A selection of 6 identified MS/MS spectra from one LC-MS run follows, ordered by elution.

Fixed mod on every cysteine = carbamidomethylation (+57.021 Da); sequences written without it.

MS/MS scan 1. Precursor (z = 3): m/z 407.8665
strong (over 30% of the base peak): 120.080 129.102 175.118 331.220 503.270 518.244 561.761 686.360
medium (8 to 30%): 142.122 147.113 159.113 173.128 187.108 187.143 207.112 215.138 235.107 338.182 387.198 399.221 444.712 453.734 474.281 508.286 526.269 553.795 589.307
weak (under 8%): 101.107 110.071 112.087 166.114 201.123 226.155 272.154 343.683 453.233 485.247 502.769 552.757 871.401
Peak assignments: y1+ +R (175.118), y2+ +R (331.220), y2++ (166.114), y4++ +PD (272.154), y6++ +TE (387.198), y7++ +D (444.712), y8++ +F (518.244), y9++ +S (561.761), b2+ +VS (187.108), y4-NH3+ (526.269), y9-H2O++ (552.757), a2+ (159.113), int. SF-CO (207.112), int. SF (235.107), immonium R-NH3 (112.087), immonium F (120.080)
Putative peptide: VSFDTEPDRR, probability 99%

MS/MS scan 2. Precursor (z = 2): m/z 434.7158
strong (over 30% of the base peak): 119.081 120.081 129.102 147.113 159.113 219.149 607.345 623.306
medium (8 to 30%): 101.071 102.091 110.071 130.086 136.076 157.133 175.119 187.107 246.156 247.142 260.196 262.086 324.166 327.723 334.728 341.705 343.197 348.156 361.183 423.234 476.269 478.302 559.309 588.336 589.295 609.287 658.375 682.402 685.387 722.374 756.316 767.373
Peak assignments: y1+ +K (147.113), y2+ +I (260.196), y4+ +AF (478.302), y5+ +E (607.345), y6+ +C (767.373), b2+ +TC (262.086), y1-H2O+ (129.102), y1-NH3+ (130.086), int. EAF (348.156), immonium F (120.081)
Putative peptide: TCEAFIK, probability 99%

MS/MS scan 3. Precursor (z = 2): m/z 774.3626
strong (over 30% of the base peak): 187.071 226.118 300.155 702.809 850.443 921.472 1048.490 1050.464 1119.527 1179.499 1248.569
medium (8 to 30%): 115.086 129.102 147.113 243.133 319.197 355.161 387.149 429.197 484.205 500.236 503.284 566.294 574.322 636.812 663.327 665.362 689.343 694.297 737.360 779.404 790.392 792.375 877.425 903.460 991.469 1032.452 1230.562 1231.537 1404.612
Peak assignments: y1+ +K (147.113), y4+ +NLE (503.284), y5+ +A (574.322), y6+ +D (689.343), y7+ +T (790.392), y8+ +S (877.425), y9+ +N (991.469), y10+ +G (1048.490), y11+ +A (1119.527), y12+ +E (1248.569), b2+ +DA (187.071), b3+ +I (300.155), b4+ +E (429.197), b5+ +A (500.236), y1-H2O+ (129.102), y12-H2O+ (1230.562), y12-NH3+ (1231.537), int. IE (243.133)
Putative peptide: DAIEAGNSTDANLEK, probability 99%

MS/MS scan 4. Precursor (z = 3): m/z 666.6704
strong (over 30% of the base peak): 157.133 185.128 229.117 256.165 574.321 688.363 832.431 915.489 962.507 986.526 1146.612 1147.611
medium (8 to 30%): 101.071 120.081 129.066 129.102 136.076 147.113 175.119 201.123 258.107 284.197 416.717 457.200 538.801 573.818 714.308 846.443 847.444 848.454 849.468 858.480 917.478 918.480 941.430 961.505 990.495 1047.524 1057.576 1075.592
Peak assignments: y1+ +K (147.113), y5+ (574.321), y6+ +N (688.363), y8+ +GI (858.480), y9+ +G (915.489), y10+ +A (986.526), y11+ +A (1057.576), b2+ +GA (129.066), b3+ +E (258.107), b5+ +QA (457.200), b8+ +AAD (714.308), b10+ +IN (941.430), y1-H2O+ (129.102), a2+ (101.071)
Putative peptide: GAEQAAADINAAGGINGEQIK, probability 99%

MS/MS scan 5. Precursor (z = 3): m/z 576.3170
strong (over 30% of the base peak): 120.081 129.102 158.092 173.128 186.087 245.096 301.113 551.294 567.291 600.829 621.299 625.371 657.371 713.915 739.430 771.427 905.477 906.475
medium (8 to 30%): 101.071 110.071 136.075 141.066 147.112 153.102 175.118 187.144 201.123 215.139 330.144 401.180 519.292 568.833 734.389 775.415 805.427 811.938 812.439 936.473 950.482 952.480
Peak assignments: y1+ +R (175.118), y10++ (551.294), y11++ +V (600.829), y12++ +L (657.371), y13++ +I (713.915), y14++ +D (771.427), b2+ +NA (186.087), b3+ +D (301.113), y10-CH4SO++ (519.292), y11-CH4SO++ (568.833), y12-CH4SO++ (625.371), y14-CH4SO++ (739.430), a2+ (158.092)
Putative peptide: NADILVAAVGRPEM[Oxidation]VR, probability 90%

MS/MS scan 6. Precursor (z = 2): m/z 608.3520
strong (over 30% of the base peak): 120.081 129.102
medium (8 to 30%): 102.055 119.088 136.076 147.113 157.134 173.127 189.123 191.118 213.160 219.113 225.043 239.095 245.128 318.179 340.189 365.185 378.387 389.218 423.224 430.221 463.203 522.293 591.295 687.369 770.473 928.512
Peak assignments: y2+ +LG (189.123), b2+ +FA (219.113), b3+ +V (318.179), b4+ +A (389.218), b9+ (928.512), a2+ (191.118), int. PEL (340.189), immonium E (102.055), immonium F (120.081)
Putative peptide: FAVAVPELTVLG, probability 90%

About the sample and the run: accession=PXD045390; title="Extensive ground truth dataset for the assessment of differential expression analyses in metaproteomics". FASP (pure cultures, matrix 1) or S-Trap (matrices 2, 3) lysis and tryptic digestion, C18 desalting; peptides mixed at defined ratios; 1 µg on 75 cm C18 nanoLC, 140 min gradient, Orbitrap Exploris 480 DDA top15. The digest was prepared with trypsin. The peptide ions were fragmented by HCD; the mass spectrometer was Orbitrap Exploris 480.